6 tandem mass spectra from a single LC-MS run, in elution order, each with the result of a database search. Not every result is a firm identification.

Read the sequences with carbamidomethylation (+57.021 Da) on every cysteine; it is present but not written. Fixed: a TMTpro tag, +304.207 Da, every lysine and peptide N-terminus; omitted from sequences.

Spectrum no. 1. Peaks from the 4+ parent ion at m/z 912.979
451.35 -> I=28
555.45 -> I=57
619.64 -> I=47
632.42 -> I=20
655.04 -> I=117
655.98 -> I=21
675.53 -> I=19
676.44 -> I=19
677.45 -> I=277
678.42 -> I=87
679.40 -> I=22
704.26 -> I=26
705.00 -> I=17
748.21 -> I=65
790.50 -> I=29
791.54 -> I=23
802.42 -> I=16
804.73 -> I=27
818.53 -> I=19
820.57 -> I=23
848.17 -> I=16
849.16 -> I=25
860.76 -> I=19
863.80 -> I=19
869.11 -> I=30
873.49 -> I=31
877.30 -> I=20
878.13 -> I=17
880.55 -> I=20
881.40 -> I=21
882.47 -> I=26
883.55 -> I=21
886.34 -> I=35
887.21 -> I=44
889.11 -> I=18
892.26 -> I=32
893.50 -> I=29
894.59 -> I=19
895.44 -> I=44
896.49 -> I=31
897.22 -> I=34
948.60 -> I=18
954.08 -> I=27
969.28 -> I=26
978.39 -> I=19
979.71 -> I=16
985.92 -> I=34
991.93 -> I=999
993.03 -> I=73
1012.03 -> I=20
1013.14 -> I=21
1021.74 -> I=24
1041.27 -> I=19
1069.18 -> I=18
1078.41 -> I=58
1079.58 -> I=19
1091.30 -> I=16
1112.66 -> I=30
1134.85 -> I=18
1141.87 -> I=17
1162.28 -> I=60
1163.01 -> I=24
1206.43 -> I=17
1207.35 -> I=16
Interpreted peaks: 451.35 y(1)+; 655.04 y(6)++; 677.45 y(3)+; 678.42 y(3)+ isotope; 790.50 b(4)+; 991.93 y(22)+++ or b(22)+++
Peptide call: QLEDPN[Deamidated]GSFSNAEMSELSVAQKPEK
Probability correct: 65%
Not ruled out: QLEDPNGSFSN[Deamidated]AEMSELSVAQKPEK (confidence 15%); Q[Deamidated]LEDPNGSFSNAEMSELSVAQKPEK (confidence 10%)

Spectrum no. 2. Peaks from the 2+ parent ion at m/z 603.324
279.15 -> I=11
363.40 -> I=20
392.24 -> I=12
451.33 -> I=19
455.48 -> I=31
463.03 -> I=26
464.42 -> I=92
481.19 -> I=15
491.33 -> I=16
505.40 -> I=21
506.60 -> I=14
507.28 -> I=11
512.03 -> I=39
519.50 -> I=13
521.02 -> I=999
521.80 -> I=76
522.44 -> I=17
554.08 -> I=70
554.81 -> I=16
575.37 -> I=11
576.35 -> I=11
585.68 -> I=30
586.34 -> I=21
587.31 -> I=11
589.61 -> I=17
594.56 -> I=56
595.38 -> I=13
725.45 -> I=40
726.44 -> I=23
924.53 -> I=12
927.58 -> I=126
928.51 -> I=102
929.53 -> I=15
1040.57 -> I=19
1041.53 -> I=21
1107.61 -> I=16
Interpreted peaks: 279.15 y(2)+; 505.40 b(2)+; 594.56 parent-H2O++; 725.45 b(4)+; 726.44 b(4)+ isotope; 927.58 b(6)+; 1040.57 b(7)+
Peptide call: SIGYSDLF
Probability correct: 80%
Not ruled out: SLGYSDLF (confidence 5%)

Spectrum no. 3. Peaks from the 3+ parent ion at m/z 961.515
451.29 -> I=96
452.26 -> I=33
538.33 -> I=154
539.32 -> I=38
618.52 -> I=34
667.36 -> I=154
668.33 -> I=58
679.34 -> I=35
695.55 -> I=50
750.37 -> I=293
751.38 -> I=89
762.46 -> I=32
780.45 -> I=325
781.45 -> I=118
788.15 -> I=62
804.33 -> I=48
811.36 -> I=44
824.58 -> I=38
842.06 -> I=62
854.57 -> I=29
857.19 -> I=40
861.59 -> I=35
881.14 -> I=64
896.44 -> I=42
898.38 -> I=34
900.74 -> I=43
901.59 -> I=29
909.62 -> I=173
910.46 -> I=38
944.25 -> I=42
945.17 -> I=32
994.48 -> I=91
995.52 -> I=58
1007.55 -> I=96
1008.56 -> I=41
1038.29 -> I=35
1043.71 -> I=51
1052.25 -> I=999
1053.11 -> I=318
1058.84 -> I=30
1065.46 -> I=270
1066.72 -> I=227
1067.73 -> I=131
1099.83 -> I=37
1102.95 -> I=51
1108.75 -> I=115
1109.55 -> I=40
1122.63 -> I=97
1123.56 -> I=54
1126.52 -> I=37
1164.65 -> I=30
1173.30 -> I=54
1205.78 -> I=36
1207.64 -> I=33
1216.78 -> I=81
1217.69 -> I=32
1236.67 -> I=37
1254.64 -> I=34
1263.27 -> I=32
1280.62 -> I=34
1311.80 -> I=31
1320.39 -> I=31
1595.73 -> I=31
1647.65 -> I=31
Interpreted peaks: 451.29 y(1)+; 452.26 y(1)+ isotope; 538.33 y(2)+; 539.32 y(2)+ isotope; 618.52 y(8)++; 667.36 y(3)+; 668.33 y(3)+ isotope; 679.34 b(4)+; 695.55 b(11)++; 750.37 b(5)+; 751.38 b(5)+ isotope; 762.46 y(4)-H2O+; 780.45 y(4)+; 781.45 y(4)+ isotope; 824.58 b(13)++; 881.14 b(14)++; 909.62 y(13)++; 994.48 b(7)+; 1007.55 y(6)+; 1008.56 y(6)+ isotope; 1052.25 b(17)++; 1065.46 b(8)+; 1108.75 b(18)++; 1122.63 y(7)+; 1123.56 y(7)+ isotope; 1207.64 b(20)-H2O++; 1216.78 b(20)++; 1647.65 b(13)+
Peptide call: DTGTAPFAPNLEEIN[Deamidated]NILESK
Probability correct: 60%
Not ruled out: DTGTAPFAPNLEEINN[Deamidated]ILESK (confidence 40%)

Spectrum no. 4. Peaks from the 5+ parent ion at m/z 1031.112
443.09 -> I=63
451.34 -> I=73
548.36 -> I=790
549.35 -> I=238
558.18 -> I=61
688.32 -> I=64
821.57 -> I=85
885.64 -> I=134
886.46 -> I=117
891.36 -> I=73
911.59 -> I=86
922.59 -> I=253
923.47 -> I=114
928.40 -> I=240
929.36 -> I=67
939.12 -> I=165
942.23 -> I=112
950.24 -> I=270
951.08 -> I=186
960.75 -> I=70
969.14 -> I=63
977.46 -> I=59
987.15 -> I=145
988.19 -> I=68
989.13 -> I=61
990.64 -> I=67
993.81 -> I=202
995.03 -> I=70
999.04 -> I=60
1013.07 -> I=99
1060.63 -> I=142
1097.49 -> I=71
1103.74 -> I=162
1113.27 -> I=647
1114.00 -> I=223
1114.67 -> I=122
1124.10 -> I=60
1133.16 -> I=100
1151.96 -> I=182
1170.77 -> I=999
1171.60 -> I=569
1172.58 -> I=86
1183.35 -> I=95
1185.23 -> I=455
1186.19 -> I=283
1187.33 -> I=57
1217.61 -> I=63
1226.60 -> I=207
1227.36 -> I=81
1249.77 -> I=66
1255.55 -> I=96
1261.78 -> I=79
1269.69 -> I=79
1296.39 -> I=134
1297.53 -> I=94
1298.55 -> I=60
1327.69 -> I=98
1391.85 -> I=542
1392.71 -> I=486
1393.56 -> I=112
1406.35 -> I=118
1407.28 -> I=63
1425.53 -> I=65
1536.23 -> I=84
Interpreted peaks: 451.34 y(1)+; 548.36 y(2)+; 549.35 y(2)+ isotope; 821.57 b(12)++; 891.36 y(5)+; 922.59 y(13)++; 950.24 b(14)++; 987.15 y(14)++; 1060.63 b(7)+; 1103.74 a(8)+; 1113.27 b(16)++; 1170.77 b(17)++; 1185.23 y(18)++; 1249.77 y(19)++; 1269.69 b(19)++; 1391.85 b(21)++; 1406.35 y(22)++; 1536.23 y(24)-H2O++
Peptide call: ITVEEALAHPYLEQYYDPTDEPVAEEPFTFAM[Oxidation]ELDDLPK with an M+1 precursor
Probability correct: 85%

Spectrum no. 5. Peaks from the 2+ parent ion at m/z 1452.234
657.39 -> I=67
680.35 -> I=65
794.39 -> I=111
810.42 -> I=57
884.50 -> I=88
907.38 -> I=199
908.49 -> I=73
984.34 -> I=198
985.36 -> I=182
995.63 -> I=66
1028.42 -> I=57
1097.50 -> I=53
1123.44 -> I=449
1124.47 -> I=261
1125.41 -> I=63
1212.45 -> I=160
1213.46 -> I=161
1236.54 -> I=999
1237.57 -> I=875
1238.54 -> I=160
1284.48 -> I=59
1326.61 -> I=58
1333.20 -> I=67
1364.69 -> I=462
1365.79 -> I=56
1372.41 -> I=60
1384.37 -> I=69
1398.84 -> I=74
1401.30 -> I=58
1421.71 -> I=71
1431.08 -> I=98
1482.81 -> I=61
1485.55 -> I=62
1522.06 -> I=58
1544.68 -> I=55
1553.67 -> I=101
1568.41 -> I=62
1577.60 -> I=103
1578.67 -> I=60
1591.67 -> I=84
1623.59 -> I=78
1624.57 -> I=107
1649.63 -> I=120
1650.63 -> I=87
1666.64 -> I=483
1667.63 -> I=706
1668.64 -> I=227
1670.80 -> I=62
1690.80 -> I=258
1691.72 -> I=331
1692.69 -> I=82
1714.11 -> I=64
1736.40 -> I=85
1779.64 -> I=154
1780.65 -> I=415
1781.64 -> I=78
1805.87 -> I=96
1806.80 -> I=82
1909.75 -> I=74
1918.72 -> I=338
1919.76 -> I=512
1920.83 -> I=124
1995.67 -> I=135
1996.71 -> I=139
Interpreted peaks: 680.35 b(3)+; 794.39 b(4)+; 810.42 y(6)+; 907.38 b(5)+; 908.49 b(5)+ isotope; 984.34 y(8)+; 1097.50 y(9)+; 1123.44 b(7)+; 1124.47 b(7)+ isotope; 1212.45 y(10)+; 1236.54 b(8)+; 1237.57 b(8)+ isotope; 1577.60 b(11)+; 1578.67 b(11)+ isotope; 1649.63 y(14)-NH3+; 1650.63 y(14)-NH3+ isotope; 1666.64 y(14)+; 1690.80 b(12)+; 1691.72 b(12)+ isotope; 1779.64 y(15)+; 1805.87 b(13)+; 1806.80 b(13)+ isotope; 1918.72 b(14)+; 1995.67 y(17)+; 1996.71 y(17)+ isotope
Peptide call: FEVNISELPDEIDISSYIEQ[Deamidated]TR with an M+1 precursor
Probability correct: 55%

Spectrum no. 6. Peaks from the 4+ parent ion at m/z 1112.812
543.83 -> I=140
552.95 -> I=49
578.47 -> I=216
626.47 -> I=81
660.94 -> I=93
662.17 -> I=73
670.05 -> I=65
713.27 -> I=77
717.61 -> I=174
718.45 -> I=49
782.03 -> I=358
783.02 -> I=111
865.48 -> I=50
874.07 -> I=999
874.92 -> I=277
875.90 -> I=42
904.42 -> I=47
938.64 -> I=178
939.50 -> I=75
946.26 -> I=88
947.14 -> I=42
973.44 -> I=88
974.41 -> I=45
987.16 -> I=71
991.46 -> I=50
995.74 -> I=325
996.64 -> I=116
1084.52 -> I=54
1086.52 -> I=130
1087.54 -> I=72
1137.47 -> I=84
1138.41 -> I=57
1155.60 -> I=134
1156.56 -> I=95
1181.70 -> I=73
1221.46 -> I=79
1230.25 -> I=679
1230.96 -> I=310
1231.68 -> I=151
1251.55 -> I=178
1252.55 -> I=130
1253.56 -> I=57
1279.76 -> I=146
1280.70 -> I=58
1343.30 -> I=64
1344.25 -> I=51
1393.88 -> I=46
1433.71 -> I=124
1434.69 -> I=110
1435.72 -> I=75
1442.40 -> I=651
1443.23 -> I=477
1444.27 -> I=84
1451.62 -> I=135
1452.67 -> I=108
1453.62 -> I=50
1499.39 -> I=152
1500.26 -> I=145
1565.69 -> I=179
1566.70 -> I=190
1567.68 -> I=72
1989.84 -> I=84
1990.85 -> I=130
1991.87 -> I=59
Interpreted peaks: 578.47 y(9)++; 626.47 b(8)++; 782.03 y(12)++; 874.07 y(14)++; 904.42 b(5)+; 938.64 y(15)++; 946.26 y(16)-H3PO4++ or b(14)++; 973.44 b(6)-H2O+; 974.41 b(6)-H2O+ isotope; 991.46 b(6)+; 995.74 b(15)++; 1086.52 b(7)-H2O+; 1087.54 b(7)-H2O+ isotope; 1137.47 y(9)-H2O+; 1138.41 y(9)-H2O+ isotope; 1155.60 y(9)+; 1156.56 y(9)+ isotope; 1230.25 y(20)++; 1230.96 b(19)++; 1251.55 b(8)+; 1252.55 b(8)+ isotope; 1279.76 y(21)++; 1393.88 y(23)++; 1433.71 b(10)-H2O+ or y(24)-NH3++; 1442.40 y(24)++; 1451.62 b(10)+; 1452.67 b(10)+ isotope; 1499.39 y(25)++; 1565.69 b(11)+; 1566.70 b(11)+ isotope; 1989.84 b(15)+; 1990.85 b(34)-H2O++ or b(34)-NH3++
Peptide call: EIDLESIFSLNPDLVPDEEIEPSPET[Phospho]PPPPASSAK
Probability correct: 40%
Not ruled out: EIDLESIFSLNPDLVPDEEIEPSPETPPPPASS[Phospho]AK (confidence 20%); EIDLESIFSLNPDLVPDEEIEPS[Phospho]PETPPPPASSAK (confidence 10%); EIDLESIFSLNPDLVPDEEIEPSPETPPPPAS[Phospho]SAK (confidence 10%)

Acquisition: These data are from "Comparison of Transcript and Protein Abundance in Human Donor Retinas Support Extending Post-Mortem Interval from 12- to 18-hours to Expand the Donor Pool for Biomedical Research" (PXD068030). In terms of species, the sample is from Homo sapiens. Sample details: material: retina (macular punch inferior to fovea); mixed in multiplex: post-mortem interval 12 h and 18 h, 7 donors; fraction: high pH fraction 24% acetonitrile. The digestion used trypsin. Recorded with CID fragmentation (instrument: Orbitrap Eclipse). Fragment tolerance: 0.5 m/z.